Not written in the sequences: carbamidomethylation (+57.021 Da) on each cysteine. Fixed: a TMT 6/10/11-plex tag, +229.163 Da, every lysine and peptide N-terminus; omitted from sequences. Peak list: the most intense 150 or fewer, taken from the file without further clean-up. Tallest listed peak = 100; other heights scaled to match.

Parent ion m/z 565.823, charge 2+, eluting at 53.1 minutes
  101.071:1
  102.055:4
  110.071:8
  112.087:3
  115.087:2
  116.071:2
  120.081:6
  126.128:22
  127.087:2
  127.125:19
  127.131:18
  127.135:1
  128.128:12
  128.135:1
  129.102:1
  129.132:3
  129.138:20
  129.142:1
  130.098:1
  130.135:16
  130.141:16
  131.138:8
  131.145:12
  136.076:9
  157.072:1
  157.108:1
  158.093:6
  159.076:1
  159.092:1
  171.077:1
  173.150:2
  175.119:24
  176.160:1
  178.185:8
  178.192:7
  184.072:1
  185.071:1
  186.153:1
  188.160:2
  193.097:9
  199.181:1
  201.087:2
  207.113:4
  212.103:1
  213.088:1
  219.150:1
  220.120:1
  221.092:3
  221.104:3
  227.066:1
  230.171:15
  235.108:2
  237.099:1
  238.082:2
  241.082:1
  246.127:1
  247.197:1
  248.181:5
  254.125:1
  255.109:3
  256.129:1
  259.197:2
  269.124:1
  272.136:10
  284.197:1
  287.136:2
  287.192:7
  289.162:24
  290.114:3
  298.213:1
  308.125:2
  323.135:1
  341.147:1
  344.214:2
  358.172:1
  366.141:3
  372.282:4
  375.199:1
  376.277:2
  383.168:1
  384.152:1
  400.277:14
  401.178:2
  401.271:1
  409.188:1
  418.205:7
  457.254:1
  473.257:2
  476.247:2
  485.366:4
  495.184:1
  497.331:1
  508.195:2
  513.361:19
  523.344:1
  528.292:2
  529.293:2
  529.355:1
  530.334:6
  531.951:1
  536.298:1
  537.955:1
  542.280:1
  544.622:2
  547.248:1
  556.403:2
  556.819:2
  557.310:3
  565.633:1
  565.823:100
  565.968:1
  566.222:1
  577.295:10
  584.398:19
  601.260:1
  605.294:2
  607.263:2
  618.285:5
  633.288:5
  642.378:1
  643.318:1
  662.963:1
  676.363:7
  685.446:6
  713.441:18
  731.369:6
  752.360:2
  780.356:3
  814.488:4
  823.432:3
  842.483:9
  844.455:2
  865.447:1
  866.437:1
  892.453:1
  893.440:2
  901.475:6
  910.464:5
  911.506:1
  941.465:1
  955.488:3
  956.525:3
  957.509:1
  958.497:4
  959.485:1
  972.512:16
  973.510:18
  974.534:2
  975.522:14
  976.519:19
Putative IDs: {"GLLAEENR": "confident"}
Modifications: only the fixed ones
Calculated monoisotopic mass: 1129.6294 Da
Matched intensity: 62%
Bond coverage: 7 of 7
From protein: Nuclear mitotic apparatus protein 1 (NUMA1, Q14980)
Residues: 1445-1452
Species: Homo sapiens
Precursor neutral mass: 1129.631 Da
Peptide ends: one end was not made by the enzyme
Fragment matches:
102.055 imm(E)
112.087 imm(R-NH3)
126.128 tag reporter
127.125 tag reporter
127.131 tag reporter
127.135 tag reporter
128.128 tag reporter
128.135 tag reporter
129.132 tag reporter
129.138 tag reporter
129.142 tag reporter
130.135 tag reporter
130.141 tag reporter
131.138 tag reporter
131.145 tag reporter
157.108 y1-H2O
158.093 y1-NH3
175.119 y1
201.087 int AE
230.171 whole tag
259.197 a1
272.136 y2-NH3
287.192 b1
289.162 y2
298.213 int LLA
372.282 a2
400.277 b2
401.178 y3-NH3
418.205 y3
485.366 a3
513.361 b3
547.248 y4
556.403 a4
556.819 parent-H2O^2
557.310 parent-NH3^2
565.823 parent^2
584.398 b4
601.260 y5-NH3
618.285 y5
685.446 a5
713.441 b5
731.369 y6
814.488 a6
842.483 b6
844.455 y7
956.525 b7

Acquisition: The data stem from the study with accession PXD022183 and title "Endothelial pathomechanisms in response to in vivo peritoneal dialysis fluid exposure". The sample was obtained from Homo sapiens. Cleavage enzyme: trypsin. The fragmentation method was HCD, and the measurements were made on Q Exactive.